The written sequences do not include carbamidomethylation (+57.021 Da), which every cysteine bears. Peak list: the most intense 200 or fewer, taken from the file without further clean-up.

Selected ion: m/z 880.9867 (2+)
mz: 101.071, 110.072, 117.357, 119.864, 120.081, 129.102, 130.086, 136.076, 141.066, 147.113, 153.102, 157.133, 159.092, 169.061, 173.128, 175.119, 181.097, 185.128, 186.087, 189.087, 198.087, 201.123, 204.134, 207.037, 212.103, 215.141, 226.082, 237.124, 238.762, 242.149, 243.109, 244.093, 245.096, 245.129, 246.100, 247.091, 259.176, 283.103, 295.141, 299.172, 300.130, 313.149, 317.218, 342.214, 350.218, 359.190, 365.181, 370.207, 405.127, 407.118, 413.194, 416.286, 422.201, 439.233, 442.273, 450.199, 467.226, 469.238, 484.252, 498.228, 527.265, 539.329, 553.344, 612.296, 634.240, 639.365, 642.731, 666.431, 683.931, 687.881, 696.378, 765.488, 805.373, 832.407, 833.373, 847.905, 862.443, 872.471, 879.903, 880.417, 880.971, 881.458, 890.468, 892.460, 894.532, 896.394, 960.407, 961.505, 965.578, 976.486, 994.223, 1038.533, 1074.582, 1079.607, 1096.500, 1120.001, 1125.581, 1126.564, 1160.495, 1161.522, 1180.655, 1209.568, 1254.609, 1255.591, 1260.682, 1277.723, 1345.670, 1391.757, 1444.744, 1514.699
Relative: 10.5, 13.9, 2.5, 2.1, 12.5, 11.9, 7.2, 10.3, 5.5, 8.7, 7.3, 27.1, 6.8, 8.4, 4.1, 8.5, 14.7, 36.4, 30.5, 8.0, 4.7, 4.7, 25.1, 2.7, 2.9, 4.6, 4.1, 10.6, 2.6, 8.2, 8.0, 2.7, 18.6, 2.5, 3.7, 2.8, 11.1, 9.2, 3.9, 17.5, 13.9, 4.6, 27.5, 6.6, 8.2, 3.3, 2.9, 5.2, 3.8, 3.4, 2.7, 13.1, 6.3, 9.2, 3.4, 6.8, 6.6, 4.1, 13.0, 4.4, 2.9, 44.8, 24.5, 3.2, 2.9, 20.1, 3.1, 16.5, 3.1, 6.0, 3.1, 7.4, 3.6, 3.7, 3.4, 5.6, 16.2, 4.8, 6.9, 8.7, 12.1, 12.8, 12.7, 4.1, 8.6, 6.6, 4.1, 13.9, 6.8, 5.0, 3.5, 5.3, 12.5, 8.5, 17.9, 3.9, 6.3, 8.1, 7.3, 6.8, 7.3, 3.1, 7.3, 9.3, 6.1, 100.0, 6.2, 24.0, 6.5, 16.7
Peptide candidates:
#1 ALGQNPTNAEVLHVLGK: very strong, 99%
Modifications: none; Elemental formula: C77H129N23O24; Precursor error: +0.4 ppm; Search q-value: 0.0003; From protein: Atrial myosin light chain (myl13, Q7ZUB0); Organism: Danio rerio; Precursor neutral mass: 1759.959 Da; Order taken from the database: A1-L2
Fragment annotation:
101.07: immonium Q
110.07: immonium H
129.10: y1-H2O
130.09: y1-NH3
147.11: y1
157.13: a2
185.13: b2
186.09: internal GQ
204.13: y2
212.10: internal NP
242.15: b3
243.11: internal QN
295.14: internal NPT-H2O
299.17: internal LGQ
300.13: internal GQN
313.15: internal NPT
317.22: y3
342.21: a4
350.22: internal VLH
370.21: b4
416.29: y4
467.23: b5-NH3
484.25: b5
553.34: y5
612.30: internal PTNAEV
639.37: y12 2+
666.43: y6
687.88: y13-NH3 2+
696.38: y13 2+
765.49: y7
872.47: precursor-NH3 2+
894.53: y8
965.58: y9
1079.61: y10
1180.66: y11
1260.68: y12-NH3
1277.72: y12
1345.67: b13
1391.76: y13
1444.74: b14

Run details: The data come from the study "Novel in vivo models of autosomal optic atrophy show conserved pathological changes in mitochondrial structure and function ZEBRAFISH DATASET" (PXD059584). This one is from Danio rerio. Recorded for this sample: material: larval heads. Cleaved with trypsin. These spectra were measured on Q Exactive. Charge deconvolution was applied to those fragments whose charge was readable.